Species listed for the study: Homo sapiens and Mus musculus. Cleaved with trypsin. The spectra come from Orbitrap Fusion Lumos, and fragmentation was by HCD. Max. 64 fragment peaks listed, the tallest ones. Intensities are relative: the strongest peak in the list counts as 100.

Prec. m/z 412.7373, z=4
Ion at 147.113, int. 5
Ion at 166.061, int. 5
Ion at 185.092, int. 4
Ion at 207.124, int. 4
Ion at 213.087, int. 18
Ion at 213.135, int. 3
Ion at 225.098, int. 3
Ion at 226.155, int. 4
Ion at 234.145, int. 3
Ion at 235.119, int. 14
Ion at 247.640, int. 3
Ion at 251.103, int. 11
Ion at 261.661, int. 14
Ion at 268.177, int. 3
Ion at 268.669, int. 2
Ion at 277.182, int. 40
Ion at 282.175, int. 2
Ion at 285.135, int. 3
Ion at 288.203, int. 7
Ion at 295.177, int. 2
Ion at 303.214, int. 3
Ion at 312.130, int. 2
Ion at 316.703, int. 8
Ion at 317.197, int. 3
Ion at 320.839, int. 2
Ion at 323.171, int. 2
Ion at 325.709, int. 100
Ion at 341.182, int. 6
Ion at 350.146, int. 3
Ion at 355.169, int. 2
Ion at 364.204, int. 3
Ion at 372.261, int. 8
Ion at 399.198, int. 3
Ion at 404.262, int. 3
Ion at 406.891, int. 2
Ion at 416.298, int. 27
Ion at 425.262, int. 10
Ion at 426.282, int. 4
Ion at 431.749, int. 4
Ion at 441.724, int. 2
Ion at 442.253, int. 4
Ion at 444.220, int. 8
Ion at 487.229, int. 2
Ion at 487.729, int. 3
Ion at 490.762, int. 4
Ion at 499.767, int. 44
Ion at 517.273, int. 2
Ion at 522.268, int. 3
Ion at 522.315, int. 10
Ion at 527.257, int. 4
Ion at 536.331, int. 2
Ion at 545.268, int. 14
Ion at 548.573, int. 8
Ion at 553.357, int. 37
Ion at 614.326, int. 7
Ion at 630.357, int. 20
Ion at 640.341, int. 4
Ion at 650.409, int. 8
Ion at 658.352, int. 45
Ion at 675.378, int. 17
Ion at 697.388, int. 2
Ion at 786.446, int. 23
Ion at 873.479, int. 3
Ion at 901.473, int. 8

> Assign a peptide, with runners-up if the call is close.
* GRTETLKPDPHLRK [near certain, 99%]

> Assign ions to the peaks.
325.709 (y5^2), 658.352 (b6), 499.767 (b9^2), 277.182 (y4^2), 553.357 (y4), 416.298 (y3), 786.446 (b7), 630.357 (a6), 213.087 (int PD), 545.268 (b5), 235.119 (int PH), 650.409 (y5), 444.220 (b4), 341.182 (int KPD), 147.113 (y1), 431.749 (y7^2), 226.155 (int KP), 442.253 (b8^2), 490.762 (b9-H2O^2), 207.124 (int PH-CO), 640.341 (b6-H2O), 185.092 (int PD-CO), 527.257 (b5-H2O), 317.197 (y5-NH3^2), 303.214 (y2), 350.146 (int DPH), 268.669 (y4-NH3^2), 536.331 (y4-NH3), 517.273 (a5)